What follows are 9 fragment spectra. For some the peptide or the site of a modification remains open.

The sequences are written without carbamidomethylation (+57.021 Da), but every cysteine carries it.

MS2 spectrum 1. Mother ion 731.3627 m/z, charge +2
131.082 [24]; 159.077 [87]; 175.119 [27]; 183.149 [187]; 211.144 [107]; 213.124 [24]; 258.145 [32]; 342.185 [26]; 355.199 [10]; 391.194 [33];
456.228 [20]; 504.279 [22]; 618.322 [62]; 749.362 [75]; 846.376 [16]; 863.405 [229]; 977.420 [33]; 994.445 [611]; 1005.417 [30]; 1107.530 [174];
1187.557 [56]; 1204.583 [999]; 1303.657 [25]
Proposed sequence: SAVPIMNMNLSER - 0.99
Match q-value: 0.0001; Taxon: Trichoplusia ni; Measured neutral mass: 1460.711 Da
Assigned peaks: y10 (1204.583), y8 (994.445), y7 (863.405), int PI-CO (183.149), y9 (1107.530), int PI (211.144), b2 (159.077), y6 (749.362), y5 (618.322), y10-NH3 (1187.557), y8-NH3 (977.420), y3 (391.194), b3 (258.145), y1 (175.119), int PIM (342.185), y11 (1303.657), a2 (131.082), y4 (504.279), int PIMN (456.228), y7-NH3 (846.376), b4 (355.199)

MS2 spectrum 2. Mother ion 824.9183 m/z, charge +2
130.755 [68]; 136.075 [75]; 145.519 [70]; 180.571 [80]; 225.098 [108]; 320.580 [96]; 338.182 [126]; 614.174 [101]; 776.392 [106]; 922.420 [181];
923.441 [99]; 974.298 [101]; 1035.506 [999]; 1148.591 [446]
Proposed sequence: YLSHILTTSNSERQ - 0.60
Measured neutral mass: 1647.822 Da
Assigned peaks: y9 (1035.506), y10 (1148.591), y8 (922.420), int LSH (338.182), int SH (225.098), Imm-Y (136.075)

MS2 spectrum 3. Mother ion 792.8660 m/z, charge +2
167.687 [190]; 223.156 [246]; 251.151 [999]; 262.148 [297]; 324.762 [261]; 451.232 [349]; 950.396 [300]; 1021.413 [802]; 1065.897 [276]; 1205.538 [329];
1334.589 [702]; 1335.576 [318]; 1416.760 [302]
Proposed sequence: IHEAIASENENDSR - 0.90
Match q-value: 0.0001; Taxon: Trichoplusia ni; Measured neutral mass: 1583.717 Da
Assigned peaks: b2 (251.151), y9 (1021.413), y12 (1334.589), b4 (451.232), y11 (1205.538), y8 (950.396), y2 (262.148), a2 (223.156)

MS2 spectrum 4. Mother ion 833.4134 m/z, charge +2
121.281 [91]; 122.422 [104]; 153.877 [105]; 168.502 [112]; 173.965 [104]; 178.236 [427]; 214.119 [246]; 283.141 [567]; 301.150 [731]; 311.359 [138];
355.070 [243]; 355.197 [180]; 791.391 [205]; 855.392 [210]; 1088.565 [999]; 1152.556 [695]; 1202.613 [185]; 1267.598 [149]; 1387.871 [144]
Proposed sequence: VNSVNPTVIM(ox)TEM(ox)AK - 0.90
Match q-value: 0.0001; Taxon: Trichoplusia ni; Measured neutral mass: 1664.812 Da
Assigned peaks: y10-CH4SO (1088.565), b3 (301.150), y10 (1152.556), b3-H2O (283.141), b2 (214.119), y7 (855.392), y7-CH4SO (791.391), y11-CH4SO (1202.613)

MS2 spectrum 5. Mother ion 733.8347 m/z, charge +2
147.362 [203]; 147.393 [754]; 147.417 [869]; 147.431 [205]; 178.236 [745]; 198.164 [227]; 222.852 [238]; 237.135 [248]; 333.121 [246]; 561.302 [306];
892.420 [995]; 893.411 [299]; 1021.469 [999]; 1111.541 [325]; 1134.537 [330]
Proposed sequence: GMGSLEAMENKDGK - 0.90
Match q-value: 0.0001; Measured neutral mass: 1465.655 Da
Assigned peaks: y9 (1021.469), y8 (892.420), y10 (1134.537), y5 (561.302), b4 (333.121)

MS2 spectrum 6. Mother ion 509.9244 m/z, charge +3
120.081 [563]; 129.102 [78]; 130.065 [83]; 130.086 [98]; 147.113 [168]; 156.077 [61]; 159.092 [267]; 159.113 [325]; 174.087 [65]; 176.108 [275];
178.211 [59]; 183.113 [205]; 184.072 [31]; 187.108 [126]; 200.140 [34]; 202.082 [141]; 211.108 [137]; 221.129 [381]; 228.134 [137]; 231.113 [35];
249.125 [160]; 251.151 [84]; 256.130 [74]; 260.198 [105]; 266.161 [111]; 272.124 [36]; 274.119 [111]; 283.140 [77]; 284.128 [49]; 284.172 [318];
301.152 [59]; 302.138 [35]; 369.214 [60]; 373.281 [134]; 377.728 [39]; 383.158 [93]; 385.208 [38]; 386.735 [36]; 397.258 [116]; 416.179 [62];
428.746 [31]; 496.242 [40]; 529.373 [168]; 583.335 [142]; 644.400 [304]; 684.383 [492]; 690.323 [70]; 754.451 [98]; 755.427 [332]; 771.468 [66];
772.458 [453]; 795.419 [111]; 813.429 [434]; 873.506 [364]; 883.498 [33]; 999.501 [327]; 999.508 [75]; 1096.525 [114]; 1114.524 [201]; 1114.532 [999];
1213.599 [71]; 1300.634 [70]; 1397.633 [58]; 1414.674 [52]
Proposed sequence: LNSVDWETWLHK - 0.99
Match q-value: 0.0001; Taxon: Trichoplusia ni; Measured neutral mass: 1526.751 Da
Assigned peaks: y8 (1114.532), y5 (684.383), y6 (813.429), y7 (999.501), int SV-CO (159.113), y2 (284.172), Imm-W (159.092), y1 (147.113), y4 (583.335), int NS (202.082), b2-NH3 (211.108), b2 (228.134), int SV (187.108), y3 (397.258), y8-H2O (1096.525), y2-H2O (266.161), y6-H2O (795.419), y1-NH3 (130.086), int LH (251.151), y1-H2O (129.102), int NSV-H2O (283.140), y9 (1213.599), y10 (1300.634), int NS-CO (174.087), int NSVD (416.179), int NSV (301.152), y11 (1414.674), a2 (200.140), int NS-H2O (184.072)

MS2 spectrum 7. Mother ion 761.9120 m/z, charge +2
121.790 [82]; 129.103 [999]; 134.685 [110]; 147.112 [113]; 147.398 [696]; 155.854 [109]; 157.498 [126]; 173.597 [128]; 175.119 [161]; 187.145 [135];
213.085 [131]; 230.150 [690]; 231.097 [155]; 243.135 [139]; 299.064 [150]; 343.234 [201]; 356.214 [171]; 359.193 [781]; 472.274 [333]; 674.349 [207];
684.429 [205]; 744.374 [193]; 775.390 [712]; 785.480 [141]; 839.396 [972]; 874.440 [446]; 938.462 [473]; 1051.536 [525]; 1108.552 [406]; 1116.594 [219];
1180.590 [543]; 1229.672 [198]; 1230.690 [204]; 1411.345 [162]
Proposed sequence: TKLELVTGGSAATM(ox)K - 0.99
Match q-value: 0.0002; Measured neutral mass: 1521.809 Da
Assigned peaks: y1-H2O (129.103), y9 (839.396), y9-CH4SO (775.390), b2 (230.150), y12 (1180.590), y11 (1051.536), y10 (938.462), b4 (472.274), y12-CH4SO (1116.594), y8-CH4SO (674.349), b6 (684.429), b3 (343.234), b13 (1229.672), b7 (785.480), y1 (147.112)

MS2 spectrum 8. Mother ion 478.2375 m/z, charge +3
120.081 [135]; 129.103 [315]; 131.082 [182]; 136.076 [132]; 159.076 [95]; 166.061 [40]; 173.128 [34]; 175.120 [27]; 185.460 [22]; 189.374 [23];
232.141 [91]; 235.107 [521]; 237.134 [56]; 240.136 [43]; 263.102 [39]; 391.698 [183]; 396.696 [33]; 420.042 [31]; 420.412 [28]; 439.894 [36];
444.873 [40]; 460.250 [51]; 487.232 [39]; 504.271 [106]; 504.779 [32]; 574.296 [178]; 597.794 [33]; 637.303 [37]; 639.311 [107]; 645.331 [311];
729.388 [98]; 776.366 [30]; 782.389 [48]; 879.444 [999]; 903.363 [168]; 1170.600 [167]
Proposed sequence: DFYKPHANVEGR - 0.99
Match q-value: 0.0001; Measured neutral mass: 1431.691 Da
Assigned peaks: y8 (879.444), a2 (235.107), y6 (645.331), y7(2+) (391.698), y5 (574.296), y10 (1170.600), Imm-F (120.081), Imm-Y (136.076), y9(2+) (504.271), y2 (232.141), y4 (460.250), y7 (782.389), b2 (263.102), b8(2+) (487.232), y11(3+) (439.894), y1 (175.120)

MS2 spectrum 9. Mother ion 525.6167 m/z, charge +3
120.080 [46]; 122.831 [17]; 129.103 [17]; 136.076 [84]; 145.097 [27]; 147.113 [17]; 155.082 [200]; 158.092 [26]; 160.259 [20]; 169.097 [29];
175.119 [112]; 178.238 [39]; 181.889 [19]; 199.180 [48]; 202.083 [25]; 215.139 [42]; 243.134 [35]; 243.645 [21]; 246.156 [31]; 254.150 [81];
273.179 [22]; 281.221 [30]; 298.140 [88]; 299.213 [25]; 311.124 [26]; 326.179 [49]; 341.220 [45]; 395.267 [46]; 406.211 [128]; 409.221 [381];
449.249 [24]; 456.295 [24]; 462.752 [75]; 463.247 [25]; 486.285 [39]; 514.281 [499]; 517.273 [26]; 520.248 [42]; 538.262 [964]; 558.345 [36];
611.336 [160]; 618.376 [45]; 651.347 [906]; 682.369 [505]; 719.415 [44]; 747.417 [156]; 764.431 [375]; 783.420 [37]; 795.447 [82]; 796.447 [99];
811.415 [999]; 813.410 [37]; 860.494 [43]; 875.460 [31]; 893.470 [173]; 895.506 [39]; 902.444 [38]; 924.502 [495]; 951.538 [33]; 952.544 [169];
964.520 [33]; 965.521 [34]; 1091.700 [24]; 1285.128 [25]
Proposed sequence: M(ox)RPLPAELIEYAR - 0.99
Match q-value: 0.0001; Taxon: Trichoplusia ni; Measured neutral mass: 1573.828 Da
Assigned peaks: b7 (811.415), y4 (538.262), y5 (651.347), b6 (682.369), b4 (514.281), b8 (924.502), y3 (409.221), y6 (764.431), y7 (893.470), b5 (611.336), b7-CH4SO (747.417), b7(2+) (406.211), y1 (175.119), int PAE (298.140), Imm-Y (136.076), b8(2+) (462.752), y5(2+) (326.179), b6-CH4SO (618.376), b8-CH4SO (860.494), int EL-CO (215.139), y4-H2O (520.248), a4 (486.285), a7 (783.420), int EL (243.134), y8 13C (965.521), y8 (964.520), y7-H2O (875.460), y2 (246.156), int PA (169.097), y1-NH3 (158.092)

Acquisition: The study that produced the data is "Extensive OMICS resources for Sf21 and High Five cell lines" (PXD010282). The study covers Spodoptera frugiperda and Trichoplusia ni. The proteins had been digested by trypsin. Processing: isotope clusters collapsed and converted to charge 1; other peaks left as measured.